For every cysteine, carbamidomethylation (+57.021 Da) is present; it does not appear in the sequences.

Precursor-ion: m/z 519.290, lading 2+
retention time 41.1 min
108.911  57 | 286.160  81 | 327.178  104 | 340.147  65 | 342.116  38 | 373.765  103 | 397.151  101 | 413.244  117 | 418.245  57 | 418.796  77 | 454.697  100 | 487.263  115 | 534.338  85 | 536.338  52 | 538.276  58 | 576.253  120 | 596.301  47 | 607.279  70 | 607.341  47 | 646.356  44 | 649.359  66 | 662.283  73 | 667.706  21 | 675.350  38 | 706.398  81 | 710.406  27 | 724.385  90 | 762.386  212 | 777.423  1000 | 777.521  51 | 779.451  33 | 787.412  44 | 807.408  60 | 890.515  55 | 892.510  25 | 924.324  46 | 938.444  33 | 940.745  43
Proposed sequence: FIAGDVFIR (prob. 99%)
Elemental formula: C50H76N12O12; Bond coverage: 5 of 8; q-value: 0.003; Species: Caulobacter vibrioides; Precursor neutral mass: 1036.565 Da; Specificity: one end was not made by the enzyme; Residues whose order the peaks leave open: V6-R9
Identified fragments: {"418.25": "y3-NH3", "534.34": "y4", "649.36": "y5", "706.40": "y6", "777.42": "y7", "890.52": "y8"}

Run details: Biological source: Caulobacter vibrioides NA1000. Recorded for this sample: strain: NA1000; medium: PYE. Proteins were subjected to digestion with trypsin. Tandem mass spectra were obtained on timsTOF Pro.